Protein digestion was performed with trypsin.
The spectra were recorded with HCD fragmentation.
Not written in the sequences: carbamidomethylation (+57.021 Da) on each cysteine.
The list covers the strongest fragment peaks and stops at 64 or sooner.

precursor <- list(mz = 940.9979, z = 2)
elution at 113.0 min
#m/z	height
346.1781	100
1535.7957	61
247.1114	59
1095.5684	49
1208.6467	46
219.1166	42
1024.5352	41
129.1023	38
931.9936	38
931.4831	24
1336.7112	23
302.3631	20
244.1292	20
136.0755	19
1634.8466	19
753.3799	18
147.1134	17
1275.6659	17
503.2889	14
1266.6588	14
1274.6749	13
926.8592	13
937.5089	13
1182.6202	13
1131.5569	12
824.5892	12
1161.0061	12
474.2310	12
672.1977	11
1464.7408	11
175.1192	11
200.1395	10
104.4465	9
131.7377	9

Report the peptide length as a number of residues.
17 amino acid residues.

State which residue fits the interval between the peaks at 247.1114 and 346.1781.
The residue mass of valine (V) is 99.0684, which matches the gap of 99.0667.

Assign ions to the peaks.
129.1023: y1-H2O
136.0755: Y immonium
147.1134: y1
219.1166: a2
244.1292: y2-NH3
247.1114: b2
346.1781: b3
503.2889: y4
753.3799: y6
931.9936: precursor-H2O 2+
937.5089: y8
1024.5352: y9
1095.5684: y10
1208.6467: y11
1336.7112: y12
1464.7408: y13
1535.7957: y14
1634.8466: y15

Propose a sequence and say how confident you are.
M[+15.9949]VVAQQLASALSYLENK [fairly high]

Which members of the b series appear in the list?
b2 and b3.

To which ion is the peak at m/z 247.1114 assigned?
m/z 247.1114 is labelled b2, which refers to the first 2 residues (MV), charge 1+.